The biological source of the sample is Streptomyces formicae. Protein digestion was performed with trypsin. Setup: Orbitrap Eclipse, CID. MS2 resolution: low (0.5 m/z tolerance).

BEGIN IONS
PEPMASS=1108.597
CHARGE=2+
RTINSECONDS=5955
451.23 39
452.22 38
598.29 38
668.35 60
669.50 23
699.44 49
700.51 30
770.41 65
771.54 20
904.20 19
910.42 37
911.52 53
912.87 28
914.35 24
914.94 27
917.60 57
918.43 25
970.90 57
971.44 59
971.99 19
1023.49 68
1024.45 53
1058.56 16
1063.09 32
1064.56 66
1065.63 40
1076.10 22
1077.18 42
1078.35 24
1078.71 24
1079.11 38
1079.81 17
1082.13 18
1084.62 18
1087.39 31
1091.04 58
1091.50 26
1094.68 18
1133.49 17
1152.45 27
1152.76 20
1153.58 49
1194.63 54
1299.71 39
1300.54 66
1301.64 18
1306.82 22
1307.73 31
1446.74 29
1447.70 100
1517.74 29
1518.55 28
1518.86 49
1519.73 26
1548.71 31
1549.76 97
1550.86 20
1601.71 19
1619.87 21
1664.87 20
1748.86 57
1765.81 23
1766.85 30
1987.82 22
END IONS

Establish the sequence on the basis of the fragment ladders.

From precursor m/z 1108.597 and charge 2+, the neutral mass comes to 2215.179 Da.

Series: y; read from: C-terminus; start: water plus a proton (19.018):
y1 451.23: +432.21 = K(+304.21)
y2 598.29: +147.06 = F
y3 699.44: +101.15 = T
y4 770.41: +70.97 = A
y5 917.60: +147.19 = F
y6 1064.56: +146.96 = F
y8 1306.82: +242.26 = perhaps E + L/I, or N + Q (order unknown)
y10 1548.71: +241.89 = perhaps E + L/I, or N + Q (order unknown)
The gap from the last y ion to the whole peptide (MH+) is 667.48, which corresponds to residues left unassigned

b ladder (N-terminus first), start = proton (1.007):
b? 668.35: +667.34 = residues left unassigned
b? 910.42: +242.07 = perhaps E + L/I, or N + Q (order unknown)
b? 1023.49: +113.07 = L/I
b? 1152.45: +128.96 = E
b? 1299.71: +147.26 = F
b? 1446.74: +147.03 = F
b? 1517.74: +71.00 = A
b? 1765.81: +248.07 = perhaps F + T, or M(+15.99) + T (order unknown)
Last b -> MH+ - H2O (whole peptide): 432.37 = K(+304.21)

Partial sequence: <gap 667.34><gap 242.07>LEFFATFK[+304.2071]. Mass does not tell L from I, so L stands for either.

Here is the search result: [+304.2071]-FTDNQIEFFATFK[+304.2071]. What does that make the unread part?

Gap 667.34 -> [+304.2071]-FTD (667.350)
Gap 242.07 -> NQ (242.102)
Its calculated mass is 2215.181 Da, and the precursor gives 2215.179.

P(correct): 99%
Assigned peaks: y1 (451.23); y2 (598.29); b3 (668.35); b3 M+1 (669.50); y3 (699.44); y4 (770.41); y4 M+1 (771.54); b5 (910.42); y5 (917.60); y5 M+1 (918.43); b6 (1023.49); b6 M+1 (1024.45); y6 (1064.56); y6 M+1 (1065.63); b7 (1152.45); b8 (1299.71); y8 (1306.82); b9 (1446.74); b10 (1517.74); b10 M+1 (1518.55); y10 (1548.71); b11-NH3 (1601.71); b12 (1765.81); b12 M+1 (1766.85)